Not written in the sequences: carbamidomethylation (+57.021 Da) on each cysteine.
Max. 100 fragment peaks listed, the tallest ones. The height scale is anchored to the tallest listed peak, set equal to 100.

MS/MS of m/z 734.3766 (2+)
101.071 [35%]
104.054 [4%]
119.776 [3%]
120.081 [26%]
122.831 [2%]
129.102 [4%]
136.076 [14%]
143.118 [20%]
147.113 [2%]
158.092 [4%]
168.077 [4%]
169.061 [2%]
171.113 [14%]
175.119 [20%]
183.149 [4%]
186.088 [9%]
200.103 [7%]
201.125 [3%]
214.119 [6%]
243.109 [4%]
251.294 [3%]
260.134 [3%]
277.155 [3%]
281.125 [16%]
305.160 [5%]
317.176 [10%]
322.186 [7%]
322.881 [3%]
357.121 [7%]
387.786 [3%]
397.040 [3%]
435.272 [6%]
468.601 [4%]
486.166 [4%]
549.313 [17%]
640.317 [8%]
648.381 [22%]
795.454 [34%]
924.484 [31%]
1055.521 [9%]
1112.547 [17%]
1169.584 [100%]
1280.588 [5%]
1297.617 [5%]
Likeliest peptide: VAQGGMEFVNLFR [0.99]
Molecular formula: C66H102N18O18S | Error: +3.2 ppm | Explained intensity: 81% | Cleavages seen: 11 of 12 | Precursor neutral mass: 1466.739 Da | Stretches of unproven order: V1-A2
Peak labels:
  101.071 imm. Q
  104.054 imm. M
  120.081 imm. F
  143.118 a2
  158.092 y1-17
  171.113 b2
  175.119 y1
  186.088 QG internal
  200.103 AQ internal
  214.119 VN internal
  243.109 QGG internal
  305.160 y2-17
  322.186 y2
  435.272 y3
  549.313 y4
  640.317 y11-18^2
  648.381 y5
  795.454 y6
  924.484 y7
  1055.521 y8
  1112.547 y9
  1169.584 y10
  1280.588 y11-17
  1297.617 y11

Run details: Sample details: organism: Treponema pedis; material: cell pellet. Enzyme: trypsin. The peptides were measured on Q Exactive.